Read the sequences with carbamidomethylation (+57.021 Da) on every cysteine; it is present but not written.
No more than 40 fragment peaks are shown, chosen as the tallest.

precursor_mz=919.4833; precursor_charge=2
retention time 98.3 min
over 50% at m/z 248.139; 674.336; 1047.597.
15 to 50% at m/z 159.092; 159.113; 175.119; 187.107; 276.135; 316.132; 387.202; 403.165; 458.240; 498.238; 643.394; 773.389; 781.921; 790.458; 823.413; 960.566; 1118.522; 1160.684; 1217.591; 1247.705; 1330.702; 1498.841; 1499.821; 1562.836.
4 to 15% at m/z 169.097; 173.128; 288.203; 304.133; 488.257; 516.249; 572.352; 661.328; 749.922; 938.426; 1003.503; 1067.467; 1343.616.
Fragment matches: int(PA) at 169.10 | y1 at 175.12 | a3 at 248.14 | b3 at 276.14 | y2 at 288.20 | int(PAM(+15.99)) at 316.13 | int(AFPA) at 387.20 | int(PAM(+15.99)S) at 403.17 | int(PAM(+15.99)SL) at 516.25 | y5 at 572.35 | y6 at 643.39 | y15-64^2 at 749.92 | y15^2 at 781.92 | y7 at 790.46 | y9 at 960.57 | y10 at 1047.60 | y11 at 1160.68 | y12 at 1247.71 | y15-64 at 1498.84 | y15 at 1562.84
Assignment: GAFPAM(+15.99)SLSGLFANAVLR - likely; alternatively GAFP(+15.99)AMSLSGLFANAVLR - long shot

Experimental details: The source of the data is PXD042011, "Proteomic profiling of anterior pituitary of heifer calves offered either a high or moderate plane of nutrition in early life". The sample was sourced from Bos taurus. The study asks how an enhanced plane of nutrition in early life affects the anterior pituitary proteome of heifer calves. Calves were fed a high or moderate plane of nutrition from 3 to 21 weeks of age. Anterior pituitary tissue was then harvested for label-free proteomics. Sample conditions: material: anterior pituitary; treatment: high plane of nutrition; time: 21 weeks of age. Proteins were digested with trypsin. Mass spectrometer: Q Exactive HF. Fragmentation method: HCD.